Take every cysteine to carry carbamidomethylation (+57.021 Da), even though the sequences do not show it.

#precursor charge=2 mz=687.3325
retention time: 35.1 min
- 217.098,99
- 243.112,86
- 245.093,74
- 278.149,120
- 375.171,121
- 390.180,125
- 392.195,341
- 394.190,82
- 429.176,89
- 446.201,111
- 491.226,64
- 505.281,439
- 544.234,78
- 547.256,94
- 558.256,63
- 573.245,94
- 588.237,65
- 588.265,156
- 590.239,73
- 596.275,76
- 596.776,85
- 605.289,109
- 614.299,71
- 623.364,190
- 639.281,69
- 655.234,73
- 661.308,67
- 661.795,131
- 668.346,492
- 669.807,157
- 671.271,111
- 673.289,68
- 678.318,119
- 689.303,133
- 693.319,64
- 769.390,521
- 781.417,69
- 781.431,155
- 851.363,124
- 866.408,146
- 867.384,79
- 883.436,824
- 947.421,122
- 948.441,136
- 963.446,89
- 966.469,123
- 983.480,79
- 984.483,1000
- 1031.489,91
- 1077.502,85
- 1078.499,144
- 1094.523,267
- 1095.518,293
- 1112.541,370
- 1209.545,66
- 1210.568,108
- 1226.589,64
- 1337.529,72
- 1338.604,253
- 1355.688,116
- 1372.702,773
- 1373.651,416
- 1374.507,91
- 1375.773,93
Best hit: FNQTNTYLNMK
Estimated confidence: 0.70
Alternative assignments: FNQTNTYINMK (0.30)
Neutral mass: 1372.650 Da
Fragment assignments for the leading candidate: b(2)-NH3 = 245.093; y(2) = 278.149; y(3)-NH3 = 375.171; b(3) = 390.180; y(3) = 392.195; b(4) = 491.226; y(4) = 505.281; b(5)-NH3 = 588.237; y(10)-NH3++ = 605.289; y(5) = 668.346; precursor-H2O++ = 678.318; y(6) = 769.390; b(7)-H2O = 851.363; y(7)-NH3 = 866.408; y(7) = 883.436; y(8)-H2O = 966.469; y(8) = 984.483; b(9)-H2O = 1078.499; y(9)-H2O = 1094.523; y(9)-NH3 = 1095.518; y(9) = 1112.541; b(10)-H2O = 1209.545; y(10) = 1226.589; precursor = 1373.651

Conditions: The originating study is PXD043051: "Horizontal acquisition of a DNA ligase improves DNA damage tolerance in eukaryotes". Sample species: Adineta vaga. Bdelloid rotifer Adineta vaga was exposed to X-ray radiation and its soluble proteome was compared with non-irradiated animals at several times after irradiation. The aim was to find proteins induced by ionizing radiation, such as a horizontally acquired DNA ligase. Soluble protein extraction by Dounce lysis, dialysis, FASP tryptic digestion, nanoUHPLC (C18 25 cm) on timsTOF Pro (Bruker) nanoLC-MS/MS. Experimental condition: material: whole animal soluble protein extract. Proteins were subjected to digestion with trypsin. The experiment used timsTOF Pro as its mass spectrometer.